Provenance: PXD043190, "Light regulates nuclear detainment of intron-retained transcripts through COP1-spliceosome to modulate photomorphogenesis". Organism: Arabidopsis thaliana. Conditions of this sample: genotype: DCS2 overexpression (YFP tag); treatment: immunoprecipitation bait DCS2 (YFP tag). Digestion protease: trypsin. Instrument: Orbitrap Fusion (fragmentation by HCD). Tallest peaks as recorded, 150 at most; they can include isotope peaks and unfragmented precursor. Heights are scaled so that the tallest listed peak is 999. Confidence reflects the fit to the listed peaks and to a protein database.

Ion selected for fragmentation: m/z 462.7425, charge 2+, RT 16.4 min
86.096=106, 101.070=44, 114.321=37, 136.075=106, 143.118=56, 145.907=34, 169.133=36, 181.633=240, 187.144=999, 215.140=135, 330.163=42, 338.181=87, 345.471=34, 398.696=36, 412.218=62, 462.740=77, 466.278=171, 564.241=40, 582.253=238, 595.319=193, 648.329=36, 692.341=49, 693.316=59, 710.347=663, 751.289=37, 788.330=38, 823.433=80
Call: TLDEYRK - 50%; alternatively TIDEYRK - 50%
Fragment annotation under the best match: 466.278 y3 | 595.319 y4 | 710.347 y5 | 823.433 y6 | 412.218 y6++ | 215.140 b2 | 330.163 b3 | 692.341 y5-H2O | 693.316 y5-NH3 | 187.144 a2 | 462.740 parent++ | 564.241 int(DEYR) | 86.096 imm L/I | 136.075 imm Y